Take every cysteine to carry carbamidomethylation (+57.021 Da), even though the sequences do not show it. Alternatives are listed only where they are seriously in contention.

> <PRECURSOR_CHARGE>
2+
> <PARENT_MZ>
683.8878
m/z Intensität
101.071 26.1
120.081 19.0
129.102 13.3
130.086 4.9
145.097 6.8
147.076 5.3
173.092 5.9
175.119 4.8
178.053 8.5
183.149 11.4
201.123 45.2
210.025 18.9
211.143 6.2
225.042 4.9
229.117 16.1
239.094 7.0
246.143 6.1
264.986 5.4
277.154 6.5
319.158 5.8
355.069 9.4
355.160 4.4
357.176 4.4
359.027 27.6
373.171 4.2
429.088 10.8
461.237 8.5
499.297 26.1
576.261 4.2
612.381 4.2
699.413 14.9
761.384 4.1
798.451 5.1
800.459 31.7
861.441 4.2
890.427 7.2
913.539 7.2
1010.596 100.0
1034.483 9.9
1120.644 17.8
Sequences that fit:
1. DIQPITSLPGVAR: confident, 99%
Modified residues: none | Share of listed intensity explained: 59% | Bond coverage: 8 of 12 | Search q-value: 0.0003 | Organism: Homo sapiens | Neutral mass: 1365.761 Da | Order not fixed by the main ion series: D1-I2, P9-A12
Identified fragments:
* 101.07 = imm(Q)
* 175.12 = y1+
* 183.15 = internal PI-CO
* 201.12 = a2+
* 211.14 = internal PI
* 229.12 = b2+
* 357.18 = b3+
* 499.30 = y5+
* 612.38 = y6+
* 699.41 = y7+
* 800.46 = y8+
* 913.54 = y9+
* 1010.60 = y10+
* 1120.64 = y11-H2O+

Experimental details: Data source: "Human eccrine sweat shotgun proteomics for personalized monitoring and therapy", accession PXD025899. Sampled organism(s): Homo sapiens. Sample conditions: material: eccrine sweat; clinical group: healthy. For digestion, trypsin was used. Data acquired on Q Exactive Plus. Processing: isotope clusters collapsed and converted to charge 1; other peaks left as measured.